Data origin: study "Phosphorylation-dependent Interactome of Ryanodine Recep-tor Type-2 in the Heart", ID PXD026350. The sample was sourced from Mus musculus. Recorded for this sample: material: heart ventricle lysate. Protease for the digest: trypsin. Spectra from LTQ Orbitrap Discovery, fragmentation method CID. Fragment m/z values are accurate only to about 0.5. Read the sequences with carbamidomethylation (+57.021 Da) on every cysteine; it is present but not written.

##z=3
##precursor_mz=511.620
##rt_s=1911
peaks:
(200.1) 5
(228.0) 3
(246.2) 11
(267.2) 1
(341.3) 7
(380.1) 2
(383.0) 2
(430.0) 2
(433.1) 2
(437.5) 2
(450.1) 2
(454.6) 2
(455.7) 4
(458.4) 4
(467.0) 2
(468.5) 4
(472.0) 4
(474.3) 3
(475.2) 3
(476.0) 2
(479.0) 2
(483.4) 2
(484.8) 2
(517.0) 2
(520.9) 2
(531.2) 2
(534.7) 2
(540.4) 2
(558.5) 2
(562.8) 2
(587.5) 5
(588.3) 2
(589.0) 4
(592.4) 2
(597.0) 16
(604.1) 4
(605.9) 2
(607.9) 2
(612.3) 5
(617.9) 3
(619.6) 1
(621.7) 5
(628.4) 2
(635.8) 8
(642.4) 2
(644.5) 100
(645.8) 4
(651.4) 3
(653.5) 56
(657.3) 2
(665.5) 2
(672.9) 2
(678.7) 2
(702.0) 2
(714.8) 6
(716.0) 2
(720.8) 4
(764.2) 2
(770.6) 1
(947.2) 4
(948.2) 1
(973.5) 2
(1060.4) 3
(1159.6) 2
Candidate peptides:
  NLLLM[+15.9949]DKEKADVK (confidence 99%)
PTMs: oxidation on M5
Elemental formula: C66H117N17O22S
Intensity explained: 57%
Bonds covered: 4 of 12
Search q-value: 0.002
Protein match: Ryanodine receptor 2 (Ryr2, E9Q401)
Organism: Mus musculus
Observed mass: 1531.838 Da
Identified fragments:
* 200.1 = a2
* 246.2 = y2
* 341.3 = b3
* 467.0 = y8++
* 597.0 = y10++
* 644.5 = b11++
* 653.5 = y11++